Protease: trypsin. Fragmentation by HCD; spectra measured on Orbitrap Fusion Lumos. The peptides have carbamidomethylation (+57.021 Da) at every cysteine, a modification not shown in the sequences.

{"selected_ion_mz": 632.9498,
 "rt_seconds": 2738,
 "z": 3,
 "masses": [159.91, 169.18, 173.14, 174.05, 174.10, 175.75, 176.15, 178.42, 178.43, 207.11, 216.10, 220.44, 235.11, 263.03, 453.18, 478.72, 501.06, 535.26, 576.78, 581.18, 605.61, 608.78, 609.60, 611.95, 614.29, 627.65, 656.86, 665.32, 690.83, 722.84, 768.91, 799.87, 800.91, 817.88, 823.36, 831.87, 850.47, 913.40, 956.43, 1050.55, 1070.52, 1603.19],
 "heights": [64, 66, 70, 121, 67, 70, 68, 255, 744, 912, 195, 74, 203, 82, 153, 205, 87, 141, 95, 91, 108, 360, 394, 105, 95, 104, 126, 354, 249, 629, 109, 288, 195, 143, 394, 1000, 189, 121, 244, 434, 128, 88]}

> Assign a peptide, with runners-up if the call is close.
AYW(diox)DIM(ox)ISNHQNSNR (prob. 90%)

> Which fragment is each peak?
- y(13) 2+, 831.87
- a(2), 207.11
- y(12) 2+, 722.84
- y(13)-NH3 2+, 823.36
- y(10) 2+, 608.78
- y(11) 2+, 665.32
- y(13)-CH4SO 2+, 799.87
- y(12)-CH4SO 2+, 690.83
- y(8), 956.43
- y(8) 2+, 478.72
- b(2), 235.11
- b(3), 453.18
- y(9) 2+, 535.26
- y(14) 2+, 913.40
- y(10)-CH4SO 2+, 576.78

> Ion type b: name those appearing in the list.
b2 and b3.

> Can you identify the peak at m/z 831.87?
The peak at m/z 831.87 is the ion y(13) 2+, which here means the last 13 residues (WDIMISNHQNSNR), charge 2+.

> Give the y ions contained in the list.
y8, y9, y10, y11, y12, y13 and y14.